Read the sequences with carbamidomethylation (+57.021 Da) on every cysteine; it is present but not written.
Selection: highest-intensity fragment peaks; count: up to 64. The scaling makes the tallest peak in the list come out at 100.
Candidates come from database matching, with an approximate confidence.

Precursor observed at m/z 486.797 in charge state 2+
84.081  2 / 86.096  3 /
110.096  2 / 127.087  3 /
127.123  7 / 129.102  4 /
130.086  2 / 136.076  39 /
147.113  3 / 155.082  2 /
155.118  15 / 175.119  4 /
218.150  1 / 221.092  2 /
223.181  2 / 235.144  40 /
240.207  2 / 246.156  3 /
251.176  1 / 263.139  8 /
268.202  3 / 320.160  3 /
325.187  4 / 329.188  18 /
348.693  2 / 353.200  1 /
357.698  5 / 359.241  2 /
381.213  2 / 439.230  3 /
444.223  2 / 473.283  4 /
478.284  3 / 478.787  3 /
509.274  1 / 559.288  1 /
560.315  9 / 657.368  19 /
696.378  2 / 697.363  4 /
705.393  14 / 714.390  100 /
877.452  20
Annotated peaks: 147.113 y1, 218.150 y2, 381.213 y3, 509.274 y4, 705.393 y6, 353.200 y6++, 155.118 b1, 268.202 b2, 129.102 y1-H2O, 130.086 y1-NH3, 251.176 b2-NH3, 127.123 a1, 240.207 a2, 478.284 precursor-NH3++, 325.187 internal PVQ, 559.288 internal PVQYA, 84.081 immonium K-NH3, 86.096 immonium L/I, 136.076 immonium Y, 478.787 precursor-NH3++ isotope
Top candidate: [Delta:H(2)C(2)]-KIPVQYAK
Confidence: tentative, 60%
Measured neutral mass: 971.579 Da

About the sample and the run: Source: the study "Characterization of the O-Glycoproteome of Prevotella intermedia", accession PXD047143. The sample originates from Prevotella intermedia ATCC 25611 = DSM 20706. Experimental condition: strain: ATCC 25611. The peptides result from digestion with trypsin. Acquired on Orbitrap Fusion Lumos.